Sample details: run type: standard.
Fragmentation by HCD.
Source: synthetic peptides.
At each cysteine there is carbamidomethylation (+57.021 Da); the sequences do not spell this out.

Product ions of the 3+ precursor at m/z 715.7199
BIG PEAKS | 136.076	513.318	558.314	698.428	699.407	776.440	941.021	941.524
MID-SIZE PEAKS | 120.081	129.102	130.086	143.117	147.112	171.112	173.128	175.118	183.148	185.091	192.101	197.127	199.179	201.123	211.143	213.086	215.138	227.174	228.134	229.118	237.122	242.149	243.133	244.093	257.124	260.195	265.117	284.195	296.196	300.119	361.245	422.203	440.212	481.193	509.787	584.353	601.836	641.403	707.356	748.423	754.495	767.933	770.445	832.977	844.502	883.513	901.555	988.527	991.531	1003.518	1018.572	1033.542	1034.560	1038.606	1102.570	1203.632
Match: YTDTLGSIQQHFLKPLQR (confidence 0.99)
Modifications: none
Chemical formula: C97H153N27O28
Monoisotopic mass: 2144.1378 Da
Precursor mass error: +0.0 ppm
Intensity explained: 39%
Residues whose order the peaks leave open: G6-Q10, P15-Q17
Annotation:
776.440 y13++
136.076 immonium Y
941.524 y16++ isotope
513.318 y4
941.021 y16++
237.122 a2
883.513 y15++
120.081 immonium F
175.118 y1
832.977 y14++
1038.606 y8
265.117 b2
991.531 y17++
901.555 y7
754.495 y6
767.933 y13-NH3++
641.403 y5
481.193 b4